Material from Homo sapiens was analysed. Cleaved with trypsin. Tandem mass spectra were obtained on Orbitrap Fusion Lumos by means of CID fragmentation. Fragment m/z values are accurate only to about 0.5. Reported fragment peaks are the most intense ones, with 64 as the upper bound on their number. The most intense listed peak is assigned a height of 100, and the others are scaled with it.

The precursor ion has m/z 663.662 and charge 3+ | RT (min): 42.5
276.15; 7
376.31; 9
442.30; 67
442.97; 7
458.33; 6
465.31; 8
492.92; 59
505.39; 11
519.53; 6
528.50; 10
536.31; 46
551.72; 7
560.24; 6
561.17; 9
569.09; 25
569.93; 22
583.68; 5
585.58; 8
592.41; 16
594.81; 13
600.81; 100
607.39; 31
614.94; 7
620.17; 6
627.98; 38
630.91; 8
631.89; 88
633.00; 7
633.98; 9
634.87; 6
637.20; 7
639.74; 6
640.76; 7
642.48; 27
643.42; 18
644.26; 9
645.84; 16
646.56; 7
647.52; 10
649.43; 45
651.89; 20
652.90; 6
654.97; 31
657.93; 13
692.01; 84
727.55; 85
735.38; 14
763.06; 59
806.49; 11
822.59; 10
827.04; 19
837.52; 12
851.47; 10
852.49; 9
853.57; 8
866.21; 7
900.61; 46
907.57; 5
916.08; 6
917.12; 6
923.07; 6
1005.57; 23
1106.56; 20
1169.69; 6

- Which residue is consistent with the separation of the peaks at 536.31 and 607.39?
  Spacing 71.08 -> alanine (A), residue mass 71.04.

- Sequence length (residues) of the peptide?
  Residues: 17.

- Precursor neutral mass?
  That works out to 1987.964 Da: (m/z − 1.00728) × 3.

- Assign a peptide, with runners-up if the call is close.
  {"(+42.01)-M(+15.99)FQAAGAAQATPSHDAK(+229.16)": "confident"}

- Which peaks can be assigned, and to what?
  376.31  y1
442.30  y6++
492.92  y7++
528.50  y8++
592.41  y9++
627.98  y10++
692.01  y12++
727.55  y13++
763.06  y14++
827.04  y15++
900.61  y16++
600.81  y16+++
465.31  b3
536.31  b4
607.39  b5
735.38  b7
806.49  b8
1005.57  b10
1106.56  b11
645.84  b13++
519.53  y8-H2O++
657.93  p-H2O+++

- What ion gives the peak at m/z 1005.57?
  The signal at m/z 1005.57 corresponds to b10, namely the first 10 residues (MFQAAGAAQA), charge 1+.

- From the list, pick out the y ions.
  y1, y6, y7, y8, y9, y10, y12, y13, y14, y15 and y16.

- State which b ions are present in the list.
  b3, b4, b5, b7, b8, b10, b11 and b13.

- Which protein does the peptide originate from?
  LIM domain-containing protein 2 (LIMD2, Q9BT23), residues 1 to 17.